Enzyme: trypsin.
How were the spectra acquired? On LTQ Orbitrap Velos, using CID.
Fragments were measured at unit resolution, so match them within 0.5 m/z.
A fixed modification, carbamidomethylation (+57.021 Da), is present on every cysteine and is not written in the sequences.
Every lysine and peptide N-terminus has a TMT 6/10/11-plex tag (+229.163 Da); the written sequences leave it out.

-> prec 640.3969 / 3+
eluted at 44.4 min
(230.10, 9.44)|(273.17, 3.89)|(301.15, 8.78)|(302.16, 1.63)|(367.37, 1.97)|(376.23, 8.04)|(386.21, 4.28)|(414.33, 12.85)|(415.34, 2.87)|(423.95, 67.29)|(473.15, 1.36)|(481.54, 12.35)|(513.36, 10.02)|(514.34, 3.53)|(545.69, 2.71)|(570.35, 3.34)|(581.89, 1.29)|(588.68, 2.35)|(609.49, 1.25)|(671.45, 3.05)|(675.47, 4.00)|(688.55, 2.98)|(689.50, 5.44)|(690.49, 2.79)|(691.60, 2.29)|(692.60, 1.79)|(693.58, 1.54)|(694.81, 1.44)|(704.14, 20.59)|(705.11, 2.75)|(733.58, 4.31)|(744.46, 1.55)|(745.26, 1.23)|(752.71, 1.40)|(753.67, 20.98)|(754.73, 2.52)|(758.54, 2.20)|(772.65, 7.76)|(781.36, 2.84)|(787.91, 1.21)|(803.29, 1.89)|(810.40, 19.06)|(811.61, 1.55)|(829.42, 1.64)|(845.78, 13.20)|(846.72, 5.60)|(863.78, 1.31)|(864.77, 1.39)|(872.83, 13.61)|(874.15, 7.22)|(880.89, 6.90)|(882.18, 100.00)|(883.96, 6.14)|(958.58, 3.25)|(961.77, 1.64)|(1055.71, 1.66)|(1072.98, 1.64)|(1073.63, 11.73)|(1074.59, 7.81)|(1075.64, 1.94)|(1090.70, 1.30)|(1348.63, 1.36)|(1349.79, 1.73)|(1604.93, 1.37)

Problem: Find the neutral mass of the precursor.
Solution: Result 1918.169 Da; calc: (m/z − 1.00728) × 3.

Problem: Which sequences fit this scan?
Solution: AIVGTSAEDIKK [near certain]

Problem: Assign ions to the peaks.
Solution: 376.23 = y1+; 733.58 = y2+; 423.95 = y3++; 481.54 = y4++; 1090.70 = y5+; 1349.79 = y8+; 675.47 = y8++; 704.14 = y9++; 753.67 = y10++; 810.40 = y11++; 301.15 = b1+; 414.33 = b2+; 513.36 = b3+; 570.35 = b4+; 671.45 = b5+; 758.54 = b6+; 958.58 = b8+; 1073.63 = b9+; 772.65 = b11++; 273.17 = a1+; 514.34 = b3+ 13C; 1074.59 = b9+ 13C

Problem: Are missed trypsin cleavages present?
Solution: After K11; 1 in total.

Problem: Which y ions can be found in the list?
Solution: y1, y2, y3, y4, y5, y8, y9, y10 and y11.